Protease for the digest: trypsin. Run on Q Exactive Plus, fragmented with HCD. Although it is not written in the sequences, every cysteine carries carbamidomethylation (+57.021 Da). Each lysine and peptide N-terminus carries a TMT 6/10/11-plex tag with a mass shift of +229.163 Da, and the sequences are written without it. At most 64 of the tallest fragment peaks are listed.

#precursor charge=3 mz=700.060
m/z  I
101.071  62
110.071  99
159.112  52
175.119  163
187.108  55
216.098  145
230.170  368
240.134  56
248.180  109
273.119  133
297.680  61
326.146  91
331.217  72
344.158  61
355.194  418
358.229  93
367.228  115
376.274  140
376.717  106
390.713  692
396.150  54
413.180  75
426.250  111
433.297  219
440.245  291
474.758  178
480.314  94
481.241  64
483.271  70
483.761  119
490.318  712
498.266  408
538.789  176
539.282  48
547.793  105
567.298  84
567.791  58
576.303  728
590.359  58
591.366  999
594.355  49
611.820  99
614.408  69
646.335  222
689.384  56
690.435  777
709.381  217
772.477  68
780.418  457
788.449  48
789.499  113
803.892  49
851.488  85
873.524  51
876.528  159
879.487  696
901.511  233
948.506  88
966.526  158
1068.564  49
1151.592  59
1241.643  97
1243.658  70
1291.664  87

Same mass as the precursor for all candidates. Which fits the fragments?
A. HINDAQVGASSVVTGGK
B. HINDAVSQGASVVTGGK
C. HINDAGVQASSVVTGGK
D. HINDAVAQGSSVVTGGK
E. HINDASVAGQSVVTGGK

HINDAVSQGASVVTGGK, listed as B.

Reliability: 99%
Fragment ions: 101.071 (imm. Q); 110.071 (imm. H); 159.112 (int. VS-CO); 187.108 (int. VS); 216.098 (int. SQ); 230.170 (intact tag); 273.119 (int. SQG); 297.680 (b3(2+)); 344.158 (int. SQGA); 355.194 (b4(2+)); 367.228 (b1); 376.274 (y1); 390.713 (b5(2+)); 433.297 (y2); 440.245 (b6(2+)); 474.758 (b7-H2O(2+)); 480.314 (b2); 483.761 (b7(2+)); 490.318 (y3); 538.789 (b8-H2O(2+)); 539.282 (b8-NH3(2+)); 547.793 (b8(2+)); 567.298 (b9-H2O(2+)); 567.791 (b9-NH3(2+)); 576.303 (b9(2+)); 591.366 (y4); 594.355 (b3); 611.820 (b10(2+)); 646.335 (b11-H2O(2+)); 690.435 (y5); 709.381 (b4); 772.477 (y6-NH3); 780.418 (b5); 789.499 (y6); 851.488 (a6); 876.528 (y7); 879.487 (b6); 948.506 (b7-H2O); 966.526 (b7); 1151.592 (b9); 1291.664 (b11-H2O)